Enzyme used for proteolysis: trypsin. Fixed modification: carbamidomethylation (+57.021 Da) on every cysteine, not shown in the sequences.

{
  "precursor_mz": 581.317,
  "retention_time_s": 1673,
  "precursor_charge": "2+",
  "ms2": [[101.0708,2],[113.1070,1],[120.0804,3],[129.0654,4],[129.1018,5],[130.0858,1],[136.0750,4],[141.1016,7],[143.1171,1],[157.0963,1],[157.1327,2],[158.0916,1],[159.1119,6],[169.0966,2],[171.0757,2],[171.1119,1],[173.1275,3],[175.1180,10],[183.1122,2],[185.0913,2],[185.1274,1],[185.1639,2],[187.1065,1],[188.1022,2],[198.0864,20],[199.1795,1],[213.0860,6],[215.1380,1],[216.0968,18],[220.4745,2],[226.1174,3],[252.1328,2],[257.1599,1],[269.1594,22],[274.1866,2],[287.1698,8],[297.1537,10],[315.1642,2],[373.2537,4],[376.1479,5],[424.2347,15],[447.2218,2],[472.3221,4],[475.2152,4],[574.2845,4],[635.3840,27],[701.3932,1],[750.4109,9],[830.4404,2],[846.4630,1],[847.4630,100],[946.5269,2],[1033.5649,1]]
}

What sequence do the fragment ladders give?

The precursor ion (m/z 581.317, charge 2+) has a neutral mass of 1160.619 Da.

y ladder as read from the C-terminus, with water plus a proton (19.018) as the base:
y1 175.1180: +156.1002 = R
y2 274.1866: +99.0686 = V
y3 373.2537: +99.0671 = V
y4 472.3221: +99.0684 = V
y5 635.3840: +163.0619 = Y
y6 750.4109: +115.0269 = D
y7 847.4630: +97.0521 = P
y8 946.5269: +99.0639 = V
y9 1033.5649: +87.0380 = S
Mass difference, last y ion to MH+: 128.06 = possibly Q, or A + G

Take a proton (1.007) as the start and read the b series from the N-terminus:
b? 129.0654: +128.0581 = possibly Q, or A + G
b? 216.0968: +87.0314 = S
b? 315.1642: +99.0674 = V

That gives <gap 128.0581>SVPDYVVVR; these steps do not settle the rest.

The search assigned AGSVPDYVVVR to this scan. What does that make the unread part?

128.0581: AG, 128.059 by calculation
Peptide mass: 1160.619 Da (calculated).

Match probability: 0.99
Peak annotations:
a2	101.07
b2	129.07
Imm-Y	136.08
y1-NH3	158.09
int. SV-CO	159.11
int. SV-H2O	169.10
y1	175.12
int. PD-CO	185.09
int. SV	187.11
a3	188.10
b3-H2O	198.09
int. PD	213.09
b3	216.10
y2-NH3	257.16
y2	274.19
a4	287.17
b4-H2O	297.15
b4	315.16
y3	373.25
int. PDY	376.15
y7^2	424.23
y4	472.32
int. VPDY	475.22
int. PDYVV	574.28
y5	635.38
y6	750.41
y7-NH3	830.44
y7	847.46
y8	946.53
y9	1033.56